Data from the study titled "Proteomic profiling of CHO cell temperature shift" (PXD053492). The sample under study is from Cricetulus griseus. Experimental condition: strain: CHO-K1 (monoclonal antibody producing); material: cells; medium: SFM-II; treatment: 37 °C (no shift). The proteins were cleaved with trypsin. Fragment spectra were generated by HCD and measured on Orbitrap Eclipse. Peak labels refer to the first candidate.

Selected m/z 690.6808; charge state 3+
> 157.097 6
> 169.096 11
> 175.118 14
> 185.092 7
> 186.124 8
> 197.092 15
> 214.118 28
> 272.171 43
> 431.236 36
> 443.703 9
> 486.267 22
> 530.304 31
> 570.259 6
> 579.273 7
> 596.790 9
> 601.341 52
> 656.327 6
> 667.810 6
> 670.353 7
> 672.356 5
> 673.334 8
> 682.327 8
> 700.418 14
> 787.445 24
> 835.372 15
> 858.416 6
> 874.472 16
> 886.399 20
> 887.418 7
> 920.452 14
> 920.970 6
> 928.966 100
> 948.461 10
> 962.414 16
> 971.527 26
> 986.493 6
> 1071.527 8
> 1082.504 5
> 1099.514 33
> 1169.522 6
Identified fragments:
928.97,y(18)^2
601.34,y(6)
431.24,y(4)
1099.51,b(10)
530.30,y(5)
214.12,b(2)
971.53,y(10)
787.45,y(8)
486.27,y(10)^2
874.47,y(9)
197.09,b(2)-17
920.45,y(18)-17^2
700.42,y(7)
175.12,y(1)
948.46,b(19)^2
1071.53,a(10)
186.12,a(2)
185.09,internal PS
157.10,internal VG
Proposed sequence: VNPFRPGDSEPSSVAVGAQR [90%]
Molecular formula: C88H140N28O30; Intensity explained: 69%; Bond coverage: 9 of 19; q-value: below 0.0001; Species: Cricetulus griseus; Measured neutral mass: 2069.021 Da